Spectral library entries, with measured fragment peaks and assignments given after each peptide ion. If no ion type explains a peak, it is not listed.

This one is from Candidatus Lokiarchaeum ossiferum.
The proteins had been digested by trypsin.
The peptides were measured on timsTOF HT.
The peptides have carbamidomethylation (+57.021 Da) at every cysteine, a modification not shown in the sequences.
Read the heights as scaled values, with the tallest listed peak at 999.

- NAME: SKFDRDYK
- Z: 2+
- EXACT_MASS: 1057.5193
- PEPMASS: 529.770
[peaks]
<mz>216.132</mz><i>79</i> [b(2)]|<mz>310.174</mz><i>97</i> [y(2)]|<mz>486.249</mz><i>284</i> [y(7) 2+]|<mz>520.759</mz><i>107</i> [precursor-H2O 2+]|<mz>634.321</mz><i>99</i> [b(5)]|<mz>696.330</mz><i>244</i> [y(5)]|<mz>749.353</mz><i>999</i> [b(6)]|<mz>825.399</mz><i>98</i> [y(6)-H2O]|
<mz>826.359</mz><i>90</i> [y(6)-NH3]|<mz>843.397</mz><i>749</i> [y(6)]|<mz>912.421</mz><i>109</i> [b(7)]|<mz>913.425</mz><i>125</i> [b(7) isotope]
END
P(correct): 99%

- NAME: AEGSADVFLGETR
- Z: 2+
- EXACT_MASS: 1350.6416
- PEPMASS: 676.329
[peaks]
<mz>276.163</mz><i>85</i> [y(2)]|<mz>327.132</mz><i>49</i> [b(4)-H2O]|<mz>345.135</mz><i>83</i> [b(4)]|<mz>398.164</mz><i>84</i> [b(5)-H2O]|<mz>405.206</mz><i>120</i> [y(3)]|<mz>416.180</mz><i>73</i> [b(5)]|<mz>462.232</mz><i>411</i> [y(4)]|<mz>513.189</mz><i>51</i> [b(6)-H2O]|
<mz>575.312</mz><i>246</i> [y(5)]|<mz>576.287</mz><i>44</i> [y(11) 2+]|<mz>602.274</mz><i>73</i> [a(7)]|<mz>630.272</mz><i>110</i> [b(7)]|<mz>640.807</mz><i>65</i> [y(12) 2+]|<mz>667.321</mz><i>133</i> [precursor-H2O 2+]|<mz>704.373</mz><i>49</i> [y(6)-H2O]|<mz>722.384</mz><i>999</i> [y(6)]|
<mz>777.346</mz><i>63</i> [b(8)]|<mz>821.454</mz><i>414</i> [y(7)]|<mz>872.421</mz><i>41</i> [b(9)-H2O]|<mz>890.428</mz><i>74</i> [b(9)]|<mz>936.478</mz><i>537</i> [y(8)]|<mz>1007.514</mz><i>306</i> [y(9)]|<mz>1094.557</mz><i>170</i> [y(10)]|<mz>1151.570</mz><i>480</i> [y(11)]
END
P(correct): 99%